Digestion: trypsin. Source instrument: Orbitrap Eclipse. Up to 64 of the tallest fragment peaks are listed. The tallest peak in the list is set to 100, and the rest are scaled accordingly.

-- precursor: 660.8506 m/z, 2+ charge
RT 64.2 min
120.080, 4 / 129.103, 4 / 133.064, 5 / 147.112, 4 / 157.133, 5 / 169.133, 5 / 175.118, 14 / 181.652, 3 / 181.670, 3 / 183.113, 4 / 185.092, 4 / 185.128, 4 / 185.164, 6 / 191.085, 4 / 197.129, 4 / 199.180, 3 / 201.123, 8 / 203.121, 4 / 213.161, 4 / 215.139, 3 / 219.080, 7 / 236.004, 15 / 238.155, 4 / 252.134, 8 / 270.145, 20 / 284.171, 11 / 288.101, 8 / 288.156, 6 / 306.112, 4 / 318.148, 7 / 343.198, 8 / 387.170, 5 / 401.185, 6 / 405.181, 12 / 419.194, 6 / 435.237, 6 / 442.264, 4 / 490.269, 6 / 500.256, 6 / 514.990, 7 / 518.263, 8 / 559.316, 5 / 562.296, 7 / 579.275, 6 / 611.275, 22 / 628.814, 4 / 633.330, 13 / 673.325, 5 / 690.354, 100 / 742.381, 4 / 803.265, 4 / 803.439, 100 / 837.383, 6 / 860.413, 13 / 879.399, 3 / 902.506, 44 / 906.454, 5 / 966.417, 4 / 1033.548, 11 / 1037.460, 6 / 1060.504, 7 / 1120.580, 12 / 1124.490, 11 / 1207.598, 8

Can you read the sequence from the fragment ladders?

The precursor appears at m/z 660.8506 with charge 2+; its neutral mass is 1319.687 Da.

Here is the y series, read from the C-terminus and starting from water plus a proton (19.018):
y1 175.118: +156.100 = R
y ion 562.296: +387.178 = an unread stretch
y ion 633.330: +71.034 = A
y ion 690.354: +57.024 = G
y ion 803.439: +113.085 = L/I
y ion 902.506: +99.067 = V
y ion 1033.548: +131.042 = M
y ion 1120.580: +87.032 = S
y ion 1207.598: +87.018 = S
The whole peptide (MH+) lies 113.10 above the last y ion, matching L/I

Stepping through the b ions from the N-terminus, beginning from a proton (1.007):
b2 201.123: +200.116 = perhaps L/I + S, or T + V (order unknown)
b3 288.156: +87.033 = S
b4 419.194: +131.038 = M
b5 518.263: +99.069 = V

Together the steps give LSSMVLGA<gap 387.178>R, with each open stretch written as its mass. Any L could be I.

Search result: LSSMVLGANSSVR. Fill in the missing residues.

The gap of 387.178 is NSSV, calculated 387.175.
Peptide mass: 1319.687 Da (calculated).

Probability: 99%
Annotation:
  175.118 y(1) +R
  562.296 y(5)
  633.330 y(6) +A
  690.354 y(7) +G
  803.439 y(8) +L
  902.506 y(9) +V
  1033.548 y(10) +M
  1120.580 y(11) +S
  1207.598 y(12) +S
  201.123 b(2) +LS
  288.156 b(3) +S
  419.194 b(4) +M
  518.263 b(5) +V
  673.325 y(7)-17
  183.113 b(2)-18
  270.145 b(3)-18
  401.185 b(4)-18
  500.256 b(5)-18
  490.269 a(5)
  185.164 internal VL-28
  191.085 internal SM-28
  213.161 internal VL
  219.080 internal SM
  288.101 internal SSM-18
  306.112 internal SSM
  318.148 internal SMV
  405.181 internal SSMV